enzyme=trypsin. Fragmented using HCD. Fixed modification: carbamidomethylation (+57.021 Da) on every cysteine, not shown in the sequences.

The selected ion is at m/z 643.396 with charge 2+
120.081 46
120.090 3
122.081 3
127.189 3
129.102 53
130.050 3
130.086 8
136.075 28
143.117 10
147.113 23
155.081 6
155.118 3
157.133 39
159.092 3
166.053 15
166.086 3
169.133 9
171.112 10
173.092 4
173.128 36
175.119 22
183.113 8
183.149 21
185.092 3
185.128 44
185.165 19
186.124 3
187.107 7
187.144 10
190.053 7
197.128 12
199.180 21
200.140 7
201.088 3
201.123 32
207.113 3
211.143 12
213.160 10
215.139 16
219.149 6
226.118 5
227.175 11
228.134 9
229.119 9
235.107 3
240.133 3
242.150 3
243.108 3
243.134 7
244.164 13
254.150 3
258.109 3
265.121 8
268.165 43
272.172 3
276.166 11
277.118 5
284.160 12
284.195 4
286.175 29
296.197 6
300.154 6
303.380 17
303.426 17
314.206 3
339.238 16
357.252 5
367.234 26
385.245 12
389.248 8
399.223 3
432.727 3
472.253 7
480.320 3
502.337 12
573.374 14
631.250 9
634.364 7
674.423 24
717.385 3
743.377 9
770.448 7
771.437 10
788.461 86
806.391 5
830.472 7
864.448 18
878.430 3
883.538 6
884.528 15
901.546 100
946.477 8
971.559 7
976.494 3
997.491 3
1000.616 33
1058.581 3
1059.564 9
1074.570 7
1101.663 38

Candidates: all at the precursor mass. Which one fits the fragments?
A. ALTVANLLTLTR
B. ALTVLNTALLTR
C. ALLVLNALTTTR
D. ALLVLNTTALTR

Chosen: B (ALTVLNTALLTR). In terms of matched b and y ions, the counts are 9 for A, 13 for B, 4 for C and 5 for D.

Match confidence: confident
Fragment assignments: internal-TA-18 155.08; a2 157.13; internal-TA 173.09; internal-TV-28 173.13; y1 175.12; internal-TV-18 183.11; b2 185.13; internal-VL-28 185.17; internal-LT-28 187.14; internal-LT-18 197.13; internal-LL-28 199.18; internal-LN-28 200.14; internal-TV 201.12; internal-VL 213.16; internal-LT 215.14; internal-LL 227.18; internal-LN 228.13; b3-18 268.17; y2 276.17; b3 286.18; internal-LTV-18 296.20; internal-LTV 314.21; a4 357.25; b4-18 367.23; b4 385.25; y3 389.25; b5-18 480.32; y4 502.34; y5 573.37; y6 674.42; y7-18 770.45; y7-17 771.44; y7 788.46; y8-18 883.54; y8-17 884.53; y8 901.55; y9 1000.62; y10 1101.66